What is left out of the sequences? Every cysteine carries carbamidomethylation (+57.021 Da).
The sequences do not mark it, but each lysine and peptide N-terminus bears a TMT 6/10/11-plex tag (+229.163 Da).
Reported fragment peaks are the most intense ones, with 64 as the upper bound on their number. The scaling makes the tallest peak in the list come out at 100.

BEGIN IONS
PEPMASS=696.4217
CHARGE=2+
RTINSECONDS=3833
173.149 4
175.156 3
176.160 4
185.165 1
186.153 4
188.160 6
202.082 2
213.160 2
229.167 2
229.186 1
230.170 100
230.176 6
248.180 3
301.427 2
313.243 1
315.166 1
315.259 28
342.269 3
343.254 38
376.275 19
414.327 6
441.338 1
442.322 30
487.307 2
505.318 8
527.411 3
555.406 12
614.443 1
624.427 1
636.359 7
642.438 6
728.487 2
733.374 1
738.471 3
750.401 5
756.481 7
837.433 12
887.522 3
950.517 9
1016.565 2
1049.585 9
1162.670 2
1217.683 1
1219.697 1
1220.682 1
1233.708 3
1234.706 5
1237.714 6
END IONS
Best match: IVLSNMEK 99%
Mods: only the fixed ones
Elemental formula: C56[13C]8H112N12[15N]2O17S
Monoisotopic mass: 1390.8260 Da
Matched intensity: 84%
Bond coverage: 7 of 7
Protein match: Inositol monophosphatase 1 (Impa1, O55023)
Position in protein: 174-181
Species: Mus musculus
Order taken from the database: none
Peak assignments:
230.170 whole tag
343.254 b1
442.322 b2
315.259 a1
376.275 y1
837.433 y5
555.406 b3
950.517 y6
1049.585 y7
505.318 y2
756.481 b5
636.359 y3
642.438 b4
414.327 a2
750.401 y4
738.471 b5-H2O
887.522 b6
527.411 a3
1016.565 b7
728.487 a5
487.307 y2-H2O
213.160 VL internal
202.082 SN internal
185.165 VL-CO internal
624.427 b4-H2O
315.166 LSN internal
733.374 y4-NH3
614.443 a4

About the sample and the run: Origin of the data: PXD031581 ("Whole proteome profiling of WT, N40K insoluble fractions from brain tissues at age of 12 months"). The sample was prepared from Mus musculus. Experimental condition: run type: fraction series; material: hippocampus; time: 12 months of age; extract: RIPA-insoluble fraction (8 M urea, 2% SDS); tmt mix: wild type and N40K transgenic; fraction: 28. Digestion protease: trypsin. The measurements used Q Exactive HF as the mass spectrometer and HCD for fragmentation.